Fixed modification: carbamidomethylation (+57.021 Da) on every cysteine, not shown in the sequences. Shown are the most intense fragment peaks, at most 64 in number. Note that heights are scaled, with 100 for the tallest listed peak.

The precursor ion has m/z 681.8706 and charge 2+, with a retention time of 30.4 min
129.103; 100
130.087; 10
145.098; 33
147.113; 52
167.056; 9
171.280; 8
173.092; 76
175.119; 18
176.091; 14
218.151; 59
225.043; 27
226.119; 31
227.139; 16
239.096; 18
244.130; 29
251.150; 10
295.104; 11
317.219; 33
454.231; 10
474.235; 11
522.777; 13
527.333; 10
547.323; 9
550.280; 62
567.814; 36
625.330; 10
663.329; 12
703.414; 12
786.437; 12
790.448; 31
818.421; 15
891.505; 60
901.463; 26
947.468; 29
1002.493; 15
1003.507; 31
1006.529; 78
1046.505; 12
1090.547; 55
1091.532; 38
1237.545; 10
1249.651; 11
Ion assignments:
147.113,y1 +K
218.151,y2 +A
317.219,y3 +V
547.323,y5 +MV
703.414,y7 +GV
790.448,y8 +S
891.505,y9 +T
1006.529,y10 +D
567.814,y11++ +K
1249.651,y12 +D
625.330,y12++
947.468,b9
474.235,b9++
1046.505,b10 +V
129.103,y1-H2O
130.087,y1-NH3
454.231,b4-H2O
244.130,internal-DK
Sequence: LDKDTSGVMVVAK (confident, 99%)
Formula: C58H103N15O20S
Calculated monoisotopic mass: 1361.7225 Da
Precursor error: +3.1 ppm
Intensity explained: 51%
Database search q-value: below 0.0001
Source protein: Pseudouridine synthase (BruAb1_1639, Q57BM5)
Taxon: Brucella abortus
Measured neutral mass: 1361.727 Da
Order not fixed by the main ion series: G7-V8

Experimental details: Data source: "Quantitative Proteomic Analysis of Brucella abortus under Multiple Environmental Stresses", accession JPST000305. This sample is of Brucella abortus origin. Sample details: strain: 104-M; material: cells. For digestion, trypsin was used. The instrument was Q Exactive.